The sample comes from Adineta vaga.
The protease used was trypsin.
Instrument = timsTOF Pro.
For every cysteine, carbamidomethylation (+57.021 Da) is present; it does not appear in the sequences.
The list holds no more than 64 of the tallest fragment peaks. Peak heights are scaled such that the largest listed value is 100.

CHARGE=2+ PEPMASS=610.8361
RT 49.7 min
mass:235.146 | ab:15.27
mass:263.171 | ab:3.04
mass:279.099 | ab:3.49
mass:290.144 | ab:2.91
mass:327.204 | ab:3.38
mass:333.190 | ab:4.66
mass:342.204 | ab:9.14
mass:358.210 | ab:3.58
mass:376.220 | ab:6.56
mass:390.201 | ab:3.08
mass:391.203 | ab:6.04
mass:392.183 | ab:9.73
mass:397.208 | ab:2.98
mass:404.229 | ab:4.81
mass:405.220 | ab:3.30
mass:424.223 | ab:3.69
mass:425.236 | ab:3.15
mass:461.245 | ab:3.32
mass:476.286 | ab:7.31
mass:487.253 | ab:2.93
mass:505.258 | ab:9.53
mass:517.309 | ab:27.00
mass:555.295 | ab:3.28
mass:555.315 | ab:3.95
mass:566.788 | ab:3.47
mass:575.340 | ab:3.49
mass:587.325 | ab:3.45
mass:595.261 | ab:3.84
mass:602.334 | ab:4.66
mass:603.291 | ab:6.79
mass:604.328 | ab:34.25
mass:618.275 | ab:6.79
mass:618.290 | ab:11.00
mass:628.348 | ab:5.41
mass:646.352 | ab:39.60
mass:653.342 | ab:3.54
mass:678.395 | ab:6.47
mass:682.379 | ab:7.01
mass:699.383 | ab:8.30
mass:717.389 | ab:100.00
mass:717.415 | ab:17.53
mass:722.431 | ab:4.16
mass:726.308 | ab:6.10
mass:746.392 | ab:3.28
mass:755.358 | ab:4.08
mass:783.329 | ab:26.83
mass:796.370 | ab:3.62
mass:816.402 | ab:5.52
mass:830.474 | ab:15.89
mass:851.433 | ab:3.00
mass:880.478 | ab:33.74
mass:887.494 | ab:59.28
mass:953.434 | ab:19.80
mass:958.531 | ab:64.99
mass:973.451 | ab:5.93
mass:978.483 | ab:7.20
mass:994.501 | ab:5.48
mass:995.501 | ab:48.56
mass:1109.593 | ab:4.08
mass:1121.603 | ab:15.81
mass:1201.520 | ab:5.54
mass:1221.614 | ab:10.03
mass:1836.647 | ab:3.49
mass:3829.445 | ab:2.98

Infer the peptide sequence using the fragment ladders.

From precursor m/z 610.8361 and charge 2+, the neutral mass comes to 1219.658 Da.

y ladder as read from the C-terminus, with water plus a proton (19.018) as the base:
y? 333.190: +314.172 = maybe K + W; order not shown
y? 404.229: +71.039 = A
y? 517.309: +113.080 = L/I
y? 646.352: +129.043 = E
y? 717.389: +71.037 = A
y? 830.474: +113.085 = L/I
y? 887.494: +57.020 = G
y? 958.531: +71.037 = A
y? 1121.603: +163.072 = Y
The last y ion falls 99.06 short of MH+, which corresponds to V

That gives VYAGLAELA<314.172>; these steps do not settle the rest. Each L may be isoleucine.

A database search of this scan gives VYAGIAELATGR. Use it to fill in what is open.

Gap 314.172 -> TGR (314.170)
Calculated mass 1219.656 Da; observed 1219.658 Da.

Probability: 0.99
Annotation: 235.15 is a2; 333.19 is y3; 404.23 is y4; 517.31 is y5; 628.35 is y6-H2O; 646.35 is y6; 699.38 is y7-H2O; 717.39 is y7; 830.47 is y8; 887.49 is y9; 958.53 is y10; 1121.60 is y11